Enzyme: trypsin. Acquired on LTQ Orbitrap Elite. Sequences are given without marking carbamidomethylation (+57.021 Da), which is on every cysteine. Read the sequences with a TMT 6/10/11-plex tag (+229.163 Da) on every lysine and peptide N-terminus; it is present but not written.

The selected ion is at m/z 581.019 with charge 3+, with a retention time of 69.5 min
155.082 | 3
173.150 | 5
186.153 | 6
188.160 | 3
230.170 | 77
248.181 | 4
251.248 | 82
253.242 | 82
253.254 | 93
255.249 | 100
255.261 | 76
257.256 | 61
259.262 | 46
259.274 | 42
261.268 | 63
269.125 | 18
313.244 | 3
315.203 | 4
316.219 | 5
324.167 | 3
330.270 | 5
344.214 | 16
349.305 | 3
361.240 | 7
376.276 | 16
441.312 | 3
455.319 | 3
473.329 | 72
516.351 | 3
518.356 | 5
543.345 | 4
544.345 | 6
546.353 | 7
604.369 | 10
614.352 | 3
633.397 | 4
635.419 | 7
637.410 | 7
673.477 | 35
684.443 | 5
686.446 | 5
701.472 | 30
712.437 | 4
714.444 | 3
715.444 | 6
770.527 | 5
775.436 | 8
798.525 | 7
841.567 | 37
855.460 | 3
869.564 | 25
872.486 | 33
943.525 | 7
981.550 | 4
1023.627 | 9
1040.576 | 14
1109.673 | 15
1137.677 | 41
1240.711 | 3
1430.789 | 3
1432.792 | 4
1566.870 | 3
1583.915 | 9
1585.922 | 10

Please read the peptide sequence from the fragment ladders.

Charge 3+ and m/z 581.019 put the neutral mass of the precursor at 1740.035 Da.

y series, C-terminal end first, starting from the mass of water plus a proton (19.018):
y1 376.276: +357.258 = K(+229.16)
y2 473.329: +97.053 = P
y3 604.369: +131.040 = M
y5 775.436: +171.067 = a gap consistent with G + N
y6 872.486: +97.050 = P
y7 943.525: +71.039 = A
y8 1040.576: +97.051 = P
From the final y ion to the full peptide (MH+): 700.47 = a gap consistent with K(+229.16) + N, after taking off the terminal +229.16

b ladder (N-terminus first), start = proton (1.007):
b1 344.214: +343.207 = N with the terminal +229.16
b2 701.472: +357.258 = K(+229.16)
b3 798.525: +97.053 = P
b4 869.564: +71.039 = A
b6 1023.627: +154.063 = a gap consistent with G + P
b7 1137.677: +114.050 = N
Taking water and the last b ion from MH+ leaves 585.35 = an unresolved gap

From b 1023.627, y 775.436 and the neutral mass: 57.01 = G

Answer: the peptide is NKPAPGNMPK, with calculated mass 1740.032 Da.

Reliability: near certain, 99%
Assignments: 230.17 tag ion | 473.33 y2 | 1137.68 b7 | 841.57 a4 | 673.48 a2 | 872.49 y6 | 701.47 b2 | 869.56 b4 | 269.13 internal PGN | 344.21 b1 | 376.28 y1 | 1040.58 y8 | 604.37 y3 | 1023.63 b6 | 775.44 y5 | 798.53 b3 | 943.53 y7 | 770.53 a3 | 684.44 b2-NH3 | 316.22 a1 | 855.46 y6-NH3 | 455.32 y2-H2O